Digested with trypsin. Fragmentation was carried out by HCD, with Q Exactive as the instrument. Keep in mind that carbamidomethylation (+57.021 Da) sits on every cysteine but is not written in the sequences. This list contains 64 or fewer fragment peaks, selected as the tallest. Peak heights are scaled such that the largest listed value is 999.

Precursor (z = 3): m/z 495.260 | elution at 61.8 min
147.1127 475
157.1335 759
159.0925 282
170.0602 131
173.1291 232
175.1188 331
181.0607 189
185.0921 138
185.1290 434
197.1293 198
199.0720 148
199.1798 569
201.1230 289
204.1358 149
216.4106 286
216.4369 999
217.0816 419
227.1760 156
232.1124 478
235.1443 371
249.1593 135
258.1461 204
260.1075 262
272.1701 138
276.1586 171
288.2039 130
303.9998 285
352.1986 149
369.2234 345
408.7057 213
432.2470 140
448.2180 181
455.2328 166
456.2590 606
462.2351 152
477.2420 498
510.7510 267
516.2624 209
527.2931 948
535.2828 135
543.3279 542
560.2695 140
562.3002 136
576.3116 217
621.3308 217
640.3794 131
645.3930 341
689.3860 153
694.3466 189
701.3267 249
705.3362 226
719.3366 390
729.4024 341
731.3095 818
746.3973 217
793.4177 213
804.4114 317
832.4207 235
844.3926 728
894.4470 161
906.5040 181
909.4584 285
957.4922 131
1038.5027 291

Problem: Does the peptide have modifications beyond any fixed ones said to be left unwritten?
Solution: No, there is none to report.

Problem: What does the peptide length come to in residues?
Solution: Residue count: 13.

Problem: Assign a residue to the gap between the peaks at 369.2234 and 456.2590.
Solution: Gap of 87.0356 observed, consistent with residue mass 87.0320 for serine (S).

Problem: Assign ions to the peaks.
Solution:
mz,ion
175.1188,y1
272.1701,y2
369.2234,y3
456.2590,y4
527.2931,y5
640.3794,y6
731.3095,b6
844.3926,b7
352.1986,y3-NH3
159.0925,imm(W)

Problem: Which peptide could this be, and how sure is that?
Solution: SWRADDILASPPR (confidence 0.99)

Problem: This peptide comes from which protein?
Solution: Collagen type XVIII alpha 1 chain (COL18A1, F1N6W9), residues 1536 to 1548.